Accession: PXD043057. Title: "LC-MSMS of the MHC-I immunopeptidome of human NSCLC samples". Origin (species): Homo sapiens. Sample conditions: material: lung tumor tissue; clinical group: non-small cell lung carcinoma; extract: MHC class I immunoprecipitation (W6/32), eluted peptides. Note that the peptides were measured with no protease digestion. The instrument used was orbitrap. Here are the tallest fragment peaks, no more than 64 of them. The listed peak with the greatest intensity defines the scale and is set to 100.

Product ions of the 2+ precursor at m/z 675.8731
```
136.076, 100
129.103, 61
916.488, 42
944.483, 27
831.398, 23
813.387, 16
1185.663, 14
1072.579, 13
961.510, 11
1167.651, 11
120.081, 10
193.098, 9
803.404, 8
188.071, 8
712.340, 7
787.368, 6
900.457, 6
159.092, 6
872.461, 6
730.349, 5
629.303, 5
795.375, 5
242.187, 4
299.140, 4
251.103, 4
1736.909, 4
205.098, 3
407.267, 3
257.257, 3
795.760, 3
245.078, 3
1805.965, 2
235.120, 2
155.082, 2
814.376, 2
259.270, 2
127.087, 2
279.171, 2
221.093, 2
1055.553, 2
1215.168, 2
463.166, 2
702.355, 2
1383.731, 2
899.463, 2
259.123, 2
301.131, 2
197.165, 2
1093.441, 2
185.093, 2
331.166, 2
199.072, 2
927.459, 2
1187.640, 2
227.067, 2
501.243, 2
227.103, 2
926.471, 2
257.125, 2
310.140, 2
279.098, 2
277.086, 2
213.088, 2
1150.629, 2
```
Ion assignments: 279.171 [y2 +LF], 407.267 [y3 +K], 501.243 [b4], 629.303 [b5 +Q], 730.349 [b6 +T], 831.398 [b7 +T], 944.483 [b8 +I], 1072.579 [b9 +K], 1185.663 [b10 +L], 712.340 [b6-H2O], 813.387 [b7-H2O], 814.376 [b7-NH3], 926.471 [b8-H2O], 927.459 [b8-NH3], 1055.553 [b9-NH3], 1167.651 [b10-H2O], 702.355 [a6], 803.404 [a7], 916.488 [a8], 120.081 [immonium F]
Shortlist:
1. RENTQTTIKLF (99%)
Molecular formula: C59H99N17O19 | Mass error: +1.0 ppm | Backbone bonds with an ion: 7 of 10 | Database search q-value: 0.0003 | Precursor neutral mass: 1349.732 Da | Order taken from the database: R1-T4